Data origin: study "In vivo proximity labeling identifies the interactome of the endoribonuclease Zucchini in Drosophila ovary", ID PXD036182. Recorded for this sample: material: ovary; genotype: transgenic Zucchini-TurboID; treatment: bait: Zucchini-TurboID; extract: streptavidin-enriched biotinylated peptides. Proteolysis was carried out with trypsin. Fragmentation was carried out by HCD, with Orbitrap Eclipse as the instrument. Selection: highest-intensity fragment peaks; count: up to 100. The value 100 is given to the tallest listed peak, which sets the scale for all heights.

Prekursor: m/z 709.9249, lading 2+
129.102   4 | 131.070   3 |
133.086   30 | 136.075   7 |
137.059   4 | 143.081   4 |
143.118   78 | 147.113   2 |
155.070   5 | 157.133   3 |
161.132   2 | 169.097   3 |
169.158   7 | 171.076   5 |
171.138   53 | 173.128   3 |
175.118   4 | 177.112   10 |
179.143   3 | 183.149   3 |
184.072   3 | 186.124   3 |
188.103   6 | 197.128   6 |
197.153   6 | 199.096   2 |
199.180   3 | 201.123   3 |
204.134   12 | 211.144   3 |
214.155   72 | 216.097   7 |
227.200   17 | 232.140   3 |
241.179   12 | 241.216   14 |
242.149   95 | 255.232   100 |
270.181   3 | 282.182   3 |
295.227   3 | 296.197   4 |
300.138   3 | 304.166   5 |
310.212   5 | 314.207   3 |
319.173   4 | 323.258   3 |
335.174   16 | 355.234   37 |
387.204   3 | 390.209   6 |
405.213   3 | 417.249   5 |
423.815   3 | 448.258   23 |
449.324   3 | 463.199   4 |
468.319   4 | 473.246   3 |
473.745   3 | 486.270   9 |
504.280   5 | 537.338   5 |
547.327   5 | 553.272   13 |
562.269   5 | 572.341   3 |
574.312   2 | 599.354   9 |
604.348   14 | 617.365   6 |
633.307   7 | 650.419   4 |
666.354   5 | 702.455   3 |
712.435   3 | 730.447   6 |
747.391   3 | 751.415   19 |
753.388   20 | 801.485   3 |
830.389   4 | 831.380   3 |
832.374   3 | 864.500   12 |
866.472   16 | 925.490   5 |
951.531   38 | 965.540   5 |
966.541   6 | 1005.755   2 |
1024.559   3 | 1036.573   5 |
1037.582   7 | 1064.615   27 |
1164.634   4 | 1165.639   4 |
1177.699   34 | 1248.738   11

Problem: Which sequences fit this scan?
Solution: (+57.02)-LALLSLFGVLMGK, probability 0.85

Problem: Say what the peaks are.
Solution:
mz,ion
129.102,y1-H2O
143.118,a1
147.113,y1
173.128,internal LS-CO
186.124,y2-H2O
201.123,internal LS
204.134,y2
214.155,a2
242.149,b2
270.181,internal GVL
296.197,internal LLS-H2O
304.166,internal FGV
314.207,internal LLS
335.174,y3
355.234,b3
405.213,internal SLFG
417.249,internal LFGV
448.258,y4
468.319,b4
537.338,b5-H2O
547.327,y5
604.348,y6
650.419,b6-H2O
751.415,y7
864.500,y8
951.531,y9
1064.615,y10
1177.699,y11
1248.738,y12

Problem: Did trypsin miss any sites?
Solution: Missed cleavages: none.

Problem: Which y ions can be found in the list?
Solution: y1, y2, y3, y4, y5, y6, y7, y8, y9, y10, y11 and y12.

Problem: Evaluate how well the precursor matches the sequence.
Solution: The computed m/z is 709.9256; the error is therefore -1.0 ppm.

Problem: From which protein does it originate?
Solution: Protein purity of essence (poe, Q9VLT5), residues 3183 to 3195.